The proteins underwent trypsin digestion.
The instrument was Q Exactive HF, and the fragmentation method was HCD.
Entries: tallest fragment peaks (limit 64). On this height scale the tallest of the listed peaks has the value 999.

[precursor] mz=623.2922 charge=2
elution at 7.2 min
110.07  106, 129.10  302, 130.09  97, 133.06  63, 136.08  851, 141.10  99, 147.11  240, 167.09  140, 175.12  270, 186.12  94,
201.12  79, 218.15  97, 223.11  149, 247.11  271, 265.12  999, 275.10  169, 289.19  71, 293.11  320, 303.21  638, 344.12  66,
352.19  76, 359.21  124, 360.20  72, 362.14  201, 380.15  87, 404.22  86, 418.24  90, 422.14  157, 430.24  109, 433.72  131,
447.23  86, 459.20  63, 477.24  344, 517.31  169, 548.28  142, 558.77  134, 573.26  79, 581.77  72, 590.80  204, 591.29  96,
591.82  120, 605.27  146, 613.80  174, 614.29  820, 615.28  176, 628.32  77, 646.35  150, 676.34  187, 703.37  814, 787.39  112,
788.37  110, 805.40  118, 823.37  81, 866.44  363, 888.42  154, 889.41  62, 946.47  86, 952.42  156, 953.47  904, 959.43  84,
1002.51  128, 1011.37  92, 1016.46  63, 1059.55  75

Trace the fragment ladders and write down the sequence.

At charge 2+, a precursor m/z of 623.2922 gives a neutral mass of 1244.570 Da.

y series | from C-terminus | start H2O + H+ (19.018):
y1 175.12: +156.10 = R
y2 303.21: +128.09 = K
y3 418.24: +115.03 = D
y4 517.31: +99.07 = V
y5 646.35: +129.04 = E
y6 703.37: +57.02 = G
y7 866.44: +163.07 = Y
y8 953.47: +87.03 = S
How far from the last y ion to MH+? 292.11 = a gap that may be E + Y (this step gives no order)

Beginning at a proton (1.007), read the b ions from the N-terminus:
b2 293.11: +292.10 = a gap that may be E + Y (this step gives no order)
b3 380.15: +87.04 = S

Reading, N- to C-terminus: <gap 292.10>SYGEVDKR (unresolved stretches are given as masses).

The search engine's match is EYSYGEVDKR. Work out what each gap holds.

EY weighs 292.106, for the gap of 292.10.
Total: 1244.567 Da calculated, 1244.570 Da from the precursor.

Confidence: 0.99
Peak identities: 136.08 (imm(Y)), 175.12 (y1), 265.12 (a2), 275.10 (b2-H2O), 293.11 (b2), 303.21 (y2), 352.19 (y6 2+), 362.14 (b3-H2O), 380.15 (b3), 418.24 (y3), 433.72 (y7 2+), 477.24 (y8 2+), 517.31 (y4), 558.77 (y9 2+), 614.29 (precursor-H2O 2+), 646.35 (y5), 703.37 (y6), 866.44 (y7), 953.47 (y8)